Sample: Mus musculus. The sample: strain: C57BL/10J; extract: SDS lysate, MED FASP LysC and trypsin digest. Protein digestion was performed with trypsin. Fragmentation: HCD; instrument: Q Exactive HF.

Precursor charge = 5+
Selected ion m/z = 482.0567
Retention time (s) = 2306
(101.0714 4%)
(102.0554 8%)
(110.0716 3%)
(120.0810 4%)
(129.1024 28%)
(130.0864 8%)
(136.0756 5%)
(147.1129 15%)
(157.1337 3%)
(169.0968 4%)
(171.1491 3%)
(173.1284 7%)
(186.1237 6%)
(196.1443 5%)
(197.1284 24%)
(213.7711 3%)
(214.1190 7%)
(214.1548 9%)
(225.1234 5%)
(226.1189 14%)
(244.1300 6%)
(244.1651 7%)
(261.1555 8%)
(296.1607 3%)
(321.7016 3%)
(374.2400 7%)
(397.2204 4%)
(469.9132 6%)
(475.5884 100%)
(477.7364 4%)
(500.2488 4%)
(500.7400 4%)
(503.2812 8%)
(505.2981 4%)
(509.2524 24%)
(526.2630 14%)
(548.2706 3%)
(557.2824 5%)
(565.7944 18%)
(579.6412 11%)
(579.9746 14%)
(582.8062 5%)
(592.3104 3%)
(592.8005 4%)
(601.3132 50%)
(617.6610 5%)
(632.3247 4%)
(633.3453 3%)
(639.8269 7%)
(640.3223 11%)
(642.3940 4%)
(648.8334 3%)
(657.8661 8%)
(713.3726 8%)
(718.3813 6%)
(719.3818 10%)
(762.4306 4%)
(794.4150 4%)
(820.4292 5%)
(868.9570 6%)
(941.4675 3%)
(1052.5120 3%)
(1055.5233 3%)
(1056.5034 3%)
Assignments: 147.1129 y1 +K; 642.3940 y5; 321.7016 y5^2+; 475.5884 y12^3+; 820.4292 y14^2+ +TN; 868.9570 y15^2+ +P; 579.6412 y15^3+; 617.6610 y16^3+ +N; 244.1300 b3 +GSV; 129.1024 y1-H2O; 130.0864 y1-NH3; 226.1189 b3-H2O; 102.0554 imm E; 110.0716 imm H; 579.9746 y15^3+ isotope
Interpretation: GSVVNVNPTNTRAHSETPEIRK
Assignment confidence: 90%
Modifications: none | Chemical formula: C100H168N34O35 | Mass error: +2.5 ppm | Matched intensity: 39% | Cleavages seen: 7 of 21 | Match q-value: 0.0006 | Protein: Misshapen-like kinase 1 (Mink1, Q9JM52) | Location: 968-989 | Order not shown by the fragments: G1-V3, V4-V6, T9-N10, T11-T17, P18-R21